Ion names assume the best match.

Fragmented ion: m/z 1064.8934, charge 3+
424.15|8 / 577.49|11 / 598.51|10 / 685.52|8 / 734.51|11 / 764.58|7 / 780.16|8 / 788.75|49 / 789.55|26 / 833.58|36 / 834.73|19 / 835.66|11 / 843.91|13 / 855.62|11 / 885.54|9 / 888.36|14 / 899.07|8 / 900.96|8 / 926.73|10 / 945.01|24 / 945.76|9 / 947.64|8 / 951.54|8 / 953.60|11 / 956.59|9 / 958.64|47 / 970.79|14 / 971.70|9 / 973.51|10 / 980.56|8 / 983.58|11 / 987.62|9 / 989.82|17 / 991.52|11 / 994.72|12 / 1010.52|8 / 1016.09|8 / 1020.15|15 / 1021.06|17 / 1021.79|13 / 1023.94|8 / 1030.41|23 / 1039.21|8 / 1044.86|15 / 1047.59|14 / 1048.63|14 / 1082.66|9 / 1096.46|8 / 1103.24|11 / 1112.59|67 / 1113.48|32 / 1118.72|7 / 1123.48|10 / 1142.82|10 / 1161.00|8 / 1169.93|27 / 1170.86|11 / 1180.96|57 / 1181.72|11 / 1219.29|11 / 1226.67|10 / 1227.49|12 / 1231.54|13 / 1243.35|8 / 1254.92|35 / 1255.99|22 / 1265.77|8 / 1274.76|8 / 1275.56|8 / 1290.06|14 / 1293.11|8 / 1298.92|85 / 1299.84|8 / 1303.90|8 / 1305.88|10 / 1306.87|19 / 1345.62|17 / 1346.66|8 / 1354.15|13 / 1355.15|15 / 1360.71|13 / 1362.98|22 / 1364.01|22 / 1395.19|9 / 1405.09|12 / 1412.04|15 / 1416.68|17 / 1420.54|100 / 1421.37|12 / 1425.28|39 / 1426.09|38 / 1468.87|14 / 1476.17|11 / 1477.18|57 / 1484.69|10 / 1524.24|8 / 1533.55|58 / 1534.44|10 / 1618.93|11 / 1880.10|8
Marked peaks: b21++ (1180.96), y13++ (788.75), y7 (833.58), y22++ (1254.92), y20++ (1169.93), y24++ (1362.98), y7 13C (834.73), y17++ (1020.15), y26++ (1476.17), y6 (734.51), b8 (855.62), b20++ (1123.48), y11 (1305.88), b5 (598.51), b23++ (1303.90), y20+++ (780.16), b6 (685.52)
Best hit: KLINESGIDLASNFDNRPFIDVFLEPTK, 99%
Monoisotopic mass: 3191.6503 Da | Precursor mass error: +2.5 ppm | Bond coverage: 12 of 27 | Source protein: Phosphoribosylformylglycinamidine cyclo-ligase (purM, A6QFS9) | Residues: 196-223 | Precursor neutral mass: 3191.658 Da | Order not shown by the fragments: K1-L2, I3-N4, G7-I8, D9-A11, S12-D15, N16-R17, P18-I20, L24-K28

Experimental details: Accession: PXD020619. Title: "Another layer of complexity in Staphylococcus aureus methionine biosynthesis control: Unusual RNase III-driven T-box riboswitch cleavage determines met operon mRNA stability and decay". The biological material was derived from Staphylococcus aureus subsp. aureus str. Newman. The protease used was trypsin. Note that fragmentation was by CID. Fragment tolerance: 0.5 m/z.